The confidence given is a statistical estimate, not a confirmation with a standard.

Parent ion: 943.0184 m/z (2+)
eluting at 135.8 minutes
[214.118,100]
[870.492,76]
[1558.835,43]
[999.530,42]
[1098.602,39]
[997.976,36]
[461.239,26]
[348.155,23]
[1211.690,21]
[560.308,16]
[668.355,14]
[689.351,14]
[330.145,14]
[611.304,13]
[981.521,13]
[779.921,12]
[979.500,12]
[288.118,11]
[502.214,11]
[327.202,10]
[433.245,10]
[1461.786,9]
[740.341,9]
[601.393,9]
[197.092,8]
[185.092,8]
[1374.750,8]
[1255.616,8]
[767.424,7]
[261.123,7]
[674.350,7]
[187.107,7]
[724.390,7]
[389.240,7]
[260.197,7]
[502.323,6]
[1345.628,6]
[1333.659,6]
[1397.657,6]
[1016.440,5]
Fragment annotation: 260.197 y2 +IK, 389.240 y3 +E, 502.323 y4 +I, 601.393 y5 +V, 870.492 y8 +PGD, 999.530 y9 +E, 1098.602 y10 +V, 1211.690 y11 +L, 1374.750 y12 +Y, 1461.786 y13 +S, 1558.835 y14 +P, 779.921 y14(2+), 214.118 b2 +VN, 327.202 b3 +I, 674.350 b6 +PSY, 981.521 y9-18, 197.092 b2-17, 185.092 internal PS, 330.145 internal PSY-18, 348.155 internal PSY, 461.239 internal IPSY, 560.308 internal PSYLV, 611.304 internal PGDVIE, 689.351 internal PSYLVE
ID: VNIPSYLVEPGDVIEIK (confident, 99%)
Elemental formula: C87H141N19O27 | Theoretical neutral mass: 1884.0244 Da | Precursor error: -1.2 ppm | Matched intensity: 77% | Cleavages seen: 12 of 16 | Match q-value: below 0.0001 | Order not fixed by the main ion series: V1-N2, P10-D12, I16-K17
Another precursor seems to contribute: DVSEAIFAPPNC[+57.0215]TAVFEPDVPHMGVK/3 at m/z 943.12, with 502.214 b5, 668.355 y6, 767.424 y7, 979.500 y9, 1255.616 y11

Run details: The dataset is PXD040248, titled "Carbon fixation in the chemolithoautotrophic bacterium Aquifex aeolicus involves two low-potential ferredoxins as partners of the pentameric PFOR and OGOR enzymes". Sample source (organism): Aquifex aeolicus. Conditions of this sample: strain: VF5; material: cells; medium: SME mineral medium with thiosulfate under H2/CO2; time: late exponential phase; extract: total protein extract (5% SDS), S-Trap digestion. Digestion protease: trypsin. Spectra were recorded on Q Exactive using HCD fragmentation.